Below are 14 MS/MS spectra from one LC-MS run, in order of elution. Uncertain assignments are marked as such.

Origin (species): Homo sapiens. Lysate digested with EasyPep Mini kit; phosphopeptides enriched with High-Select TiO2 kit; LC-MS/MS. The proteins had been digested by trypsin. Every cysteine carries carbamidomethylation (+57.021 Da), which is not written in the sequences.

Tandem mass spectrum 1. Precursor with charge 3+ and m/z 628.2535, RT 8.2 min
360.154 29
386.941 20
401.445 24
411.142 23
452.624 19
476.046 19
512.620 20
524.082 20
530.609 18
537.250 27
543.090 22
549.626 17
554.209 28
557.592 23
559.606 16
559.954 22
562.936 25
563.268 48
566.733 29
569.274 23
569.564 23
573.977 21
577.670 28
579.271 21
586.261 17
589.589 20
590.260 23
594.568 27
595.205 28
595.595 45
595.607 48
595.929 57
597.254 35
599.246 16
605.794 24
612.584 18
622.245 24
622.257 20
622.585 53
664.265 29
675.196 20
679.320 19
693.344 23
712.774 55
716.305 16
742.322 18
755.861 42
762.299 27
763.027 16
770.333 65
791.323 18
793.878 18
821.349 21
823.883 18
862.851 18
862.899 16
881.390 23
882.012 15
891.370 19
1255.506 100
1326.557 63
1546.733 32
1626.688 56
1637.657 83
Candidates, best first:
1. TGSGGVAS[Phospho]S[Phospho]SESNRDRR (doubtful, 15%)
2. TGSGGVASS[Phospho]S[Phospho]ESNRDRR (doubtful, 15%)
3. TGSGGVASS[Phospho]SES[Phospho]NRDRR (doubtful, 10%)
4. TGSGGVASSS[Phospho]ES[Phospho]NRDRR (doubtful, 10%)
Too few site-determining ions to place the modification firmly.
Neutral mass: 1881.739 Da
What each peak is (best match):
712.774	y11^2+
762.299	y12^2+
1637.657	y14
862.851	y15^2+
891.370	y16^2+
360.154	b5
1326.557	y11-98
770.333	y14-98^2+
1626.688	y15-98
595.595	precursor-98^3+
622.245	precursor-18^3+
622.585	precursor-17^3+
595.929	precursor-98^3+ iso1

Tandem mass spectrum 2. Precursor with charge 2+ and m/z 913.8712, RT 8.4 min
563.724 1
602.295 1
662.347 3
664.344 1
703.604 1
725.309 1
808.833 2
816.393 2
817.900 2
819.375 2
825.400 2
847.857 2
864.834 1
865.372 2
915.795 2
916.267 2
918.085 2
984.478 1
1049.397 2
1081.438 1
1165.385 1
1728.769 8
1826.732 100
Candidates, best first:
1. KRDSDAGS[Phospho]ST[Phospho]PTTSTR (doubtful, 20%)
2. KRDSDAGSS[Phospho]T[Phospho]PTTSTR (doubtful, 15%)
3. KRDSDAGS[Phospho]S[Phospho]TPTTSTR (doubtful, 10%)
4. KRDS[Phospho]DAGSST[Phospho]PTTSTR (doubtful, 5%)
Too few site-determining ions to place the modification firmly.
Neutral mass: 1825.728 Da
What each peak is (best match):
662.347	y6
602.295	b5
1165.385	b10
1826.732	precursor

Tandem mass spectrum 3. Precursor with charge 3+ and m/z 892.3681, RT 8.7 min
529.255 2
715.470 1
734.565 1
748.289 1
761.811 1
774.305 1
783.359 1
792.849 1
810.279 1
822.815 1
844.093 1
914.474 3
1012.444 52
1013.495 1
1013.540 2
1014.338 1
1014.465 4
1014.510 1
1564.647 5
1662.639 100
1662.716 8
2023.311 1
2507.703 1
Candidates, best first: not identified
Neutral mass: 2674.082 Da

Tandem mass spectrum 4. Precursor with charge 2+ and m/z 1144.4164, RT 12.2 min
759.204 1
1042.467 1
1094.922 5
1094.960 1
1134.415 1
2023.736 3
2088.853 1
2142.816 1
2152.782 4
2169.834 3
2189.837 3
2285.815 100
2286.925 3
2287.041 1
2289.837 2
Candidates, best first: unassigned
Neutral mass: 2286.818 Da

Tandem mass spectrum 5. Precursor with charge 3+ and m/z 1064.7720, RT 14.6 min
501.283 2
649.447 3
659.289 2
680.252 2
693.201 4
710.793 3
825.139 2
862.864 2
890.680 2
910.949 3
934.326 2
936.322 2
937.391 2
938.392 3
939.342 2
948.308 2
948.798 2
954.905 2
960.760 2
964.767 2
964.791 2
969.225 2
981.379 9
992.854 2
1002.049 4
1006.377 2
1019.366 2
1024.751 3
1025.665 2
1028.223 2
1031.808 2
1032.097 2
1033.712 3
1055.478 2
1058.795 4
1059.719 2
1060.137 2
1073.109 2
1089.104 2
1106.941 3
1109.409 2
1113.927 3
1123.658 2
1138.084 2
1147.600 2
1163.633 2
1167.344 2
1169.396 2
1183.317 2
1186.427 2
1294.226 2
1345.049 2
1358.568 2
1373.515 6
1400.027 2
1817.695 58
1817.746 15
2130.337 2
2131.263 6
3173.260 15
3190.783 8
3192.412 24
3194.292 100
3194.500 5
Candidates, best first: not identified
Neutral mass: 3191.294 Da

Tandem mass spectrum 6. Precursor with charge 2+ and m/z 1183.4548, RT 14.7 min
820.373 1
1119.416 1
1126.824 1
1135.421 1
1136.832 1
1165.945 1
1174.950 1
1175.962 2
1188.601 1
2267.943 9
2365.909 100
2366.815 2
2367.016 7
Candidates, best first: none found
Neutral mass: 2364.895 Da

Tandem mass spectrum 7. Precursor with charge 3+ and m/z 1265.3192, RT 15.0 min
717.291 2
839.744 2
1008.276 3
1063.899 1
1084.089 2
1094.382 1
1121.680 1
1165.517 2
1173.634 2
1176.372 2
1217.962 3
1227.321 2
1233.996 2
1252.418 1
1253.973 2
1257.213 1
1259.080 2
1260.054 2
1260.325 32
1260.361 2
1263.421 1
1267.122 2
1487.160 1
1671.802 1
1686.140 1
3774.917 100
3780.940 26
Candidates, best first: unidentified
Neutral mass: 3792.936 Da

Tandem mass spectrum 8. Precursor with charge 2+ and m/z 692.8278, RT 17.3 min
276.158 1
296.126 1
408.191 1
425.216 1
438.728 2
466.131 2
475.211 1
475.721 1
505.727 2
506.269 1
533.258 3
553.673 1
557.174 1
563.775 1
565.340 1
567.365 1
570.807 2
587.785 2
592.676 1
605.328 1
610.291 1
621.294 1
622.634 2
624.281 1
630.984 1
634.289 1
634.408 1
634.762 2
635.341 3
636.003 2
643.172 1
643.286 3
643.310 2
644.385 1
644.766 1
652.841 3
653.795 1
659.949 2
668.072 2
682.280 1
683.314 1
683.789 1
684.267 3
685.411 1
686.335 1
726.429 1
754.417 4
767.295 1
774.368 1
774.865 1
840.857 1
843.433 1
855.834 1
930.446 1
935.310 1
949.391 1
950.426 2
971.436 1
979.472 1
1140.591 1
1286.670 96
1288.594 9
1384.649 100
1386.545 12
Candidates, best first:
1. NCAHPAIDAM[Oxidation]LR (doubtful, 30%)
Neutral mass: 1383.641 Da
What each peak is:
506.269	y4
621.294	y5
950.426	b9
1384.649	precursor

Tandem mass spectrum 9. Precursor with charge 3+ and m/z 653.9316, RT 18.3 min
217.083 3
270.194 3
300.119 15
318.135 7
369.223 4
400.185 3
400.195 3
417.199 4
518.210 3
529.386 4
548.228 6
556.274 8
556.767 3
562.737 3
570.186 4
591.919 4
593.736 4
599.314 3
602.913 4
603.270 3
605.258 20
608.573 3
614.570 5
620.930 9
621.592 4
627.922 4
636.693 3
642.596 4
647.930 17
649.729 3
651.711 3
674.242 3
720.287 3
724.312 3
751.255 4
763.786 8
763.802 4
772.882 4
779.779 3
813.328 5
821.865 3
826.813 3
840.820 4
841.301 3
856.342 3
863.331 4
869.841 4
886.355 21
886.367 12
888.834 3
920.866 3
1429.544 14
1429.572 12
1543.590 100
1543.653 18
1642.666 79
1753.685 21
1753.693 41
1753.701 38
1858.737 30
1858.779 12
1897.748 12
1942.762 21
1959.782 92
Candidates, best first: no confident match
Neutral mass: 1958.773 Da

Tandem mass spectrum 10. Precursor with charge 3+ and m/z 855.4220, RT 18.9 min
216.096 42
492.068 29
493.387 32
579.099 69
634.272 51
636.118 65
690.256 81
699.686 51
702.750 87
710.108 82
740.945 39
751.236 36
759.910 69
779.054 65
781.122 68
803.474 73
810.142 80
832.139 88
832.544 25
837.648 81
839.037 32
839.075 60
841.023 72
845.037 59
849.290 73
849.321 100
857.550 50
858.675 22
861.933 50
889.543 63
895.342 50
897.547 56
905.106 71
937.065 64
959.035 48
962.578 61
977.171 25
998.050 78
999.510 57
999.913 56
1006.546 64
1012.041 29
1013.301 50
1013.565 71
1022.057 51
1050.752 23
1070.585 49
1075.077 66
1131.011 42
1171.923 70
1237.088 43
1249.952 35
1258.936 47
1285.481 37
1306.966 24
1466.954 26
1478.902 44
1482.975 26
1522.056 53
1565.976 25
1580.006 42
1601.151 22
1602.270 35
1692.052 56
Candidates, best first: unassigned
Neutral mass: 2563.244 Da

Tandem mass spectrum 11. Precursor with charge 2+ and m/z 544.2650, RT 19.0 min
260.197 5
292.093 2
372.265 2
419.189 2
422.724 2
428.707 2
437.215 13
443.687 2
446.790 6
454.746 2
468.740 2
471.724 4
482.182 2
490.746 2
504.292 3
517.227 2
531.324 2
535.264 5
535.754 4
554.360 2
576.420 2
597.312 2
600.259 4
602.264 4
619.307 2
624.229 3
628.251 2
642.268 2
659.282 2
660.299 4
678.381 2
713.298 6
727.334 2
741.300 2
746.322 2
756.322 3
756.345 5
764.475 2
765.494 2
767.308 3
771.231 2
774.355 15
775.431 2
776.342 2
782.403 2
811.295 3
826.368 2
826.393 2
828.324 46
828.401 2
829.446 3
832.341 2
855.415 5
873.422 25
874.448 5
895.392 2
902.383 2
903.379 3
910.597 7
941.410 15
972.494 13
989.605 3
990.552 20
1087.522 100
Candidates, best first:
1. DVVY[Phospho]RDIK (confident, 99%)
Neutral mass: 1086.515 Da | Order taken from the database: none
What each peak is:
260.197	y2
531.324	y4
774.355	y5
873.422	y6
437.215	y6^2+
972.494	y7
713.298	b5
828.324	b6
941.410	b7
756.345	y5-18
855.415	y6-18
428.707	y6-17^2+
811.295	b6-17
535.264	precursor-18^2+
535.754	precursor-17^2+
1087.522	precursor
628.251	internal Y[Phospho]RDI

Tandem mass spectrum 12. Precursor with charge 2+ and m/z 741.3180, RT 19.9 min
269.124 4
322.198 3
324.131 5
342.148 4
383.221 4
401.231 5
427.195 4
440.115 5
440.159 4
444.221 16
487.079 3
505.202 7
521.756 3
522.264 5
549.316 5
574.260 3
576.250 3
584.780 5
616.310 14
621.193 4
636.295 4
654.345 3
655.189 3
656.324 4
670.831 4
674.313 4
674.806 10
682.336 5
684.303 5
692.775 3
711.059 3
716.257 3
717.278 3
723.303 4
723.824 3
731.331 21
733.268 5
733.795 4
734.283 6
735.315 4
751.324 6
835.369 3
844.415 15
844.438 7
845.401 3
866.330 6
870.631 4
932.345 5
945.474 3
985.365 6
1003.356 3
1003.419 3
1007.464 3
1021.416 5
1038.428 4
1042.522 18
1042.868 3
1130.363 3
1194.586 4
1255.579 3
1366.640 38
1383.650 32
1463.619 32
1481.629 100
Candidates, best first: unknown
Neutral mass: 1480.621 Da

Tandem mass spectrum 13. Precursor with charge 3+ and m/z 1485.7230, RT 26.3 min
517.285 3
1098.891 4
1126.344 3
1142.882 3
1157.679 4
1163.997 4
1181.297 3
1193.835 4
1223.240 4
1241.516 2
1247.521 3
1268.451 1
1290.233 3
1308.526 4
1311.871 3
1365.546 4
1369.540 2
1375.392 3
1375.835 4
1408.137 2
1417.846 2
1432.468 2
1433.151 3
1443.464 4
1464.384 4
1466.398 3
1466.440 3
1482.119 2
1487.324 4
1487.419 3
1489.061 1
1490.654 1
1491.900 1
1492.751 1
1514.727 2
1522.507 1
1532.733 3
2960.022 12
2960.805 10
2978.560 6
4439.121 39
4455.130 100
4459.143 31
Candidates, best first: unknown
Neutral mass: 4454.147 Da

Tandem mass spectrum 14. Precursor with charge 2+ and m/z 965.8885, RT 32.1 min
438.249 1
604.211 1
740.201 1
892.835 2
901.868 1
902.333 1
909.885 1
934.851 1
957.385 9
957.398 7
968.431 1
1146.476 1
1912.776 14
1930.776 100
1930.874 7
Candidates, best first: none found
Neutral mass: 1929.762 Da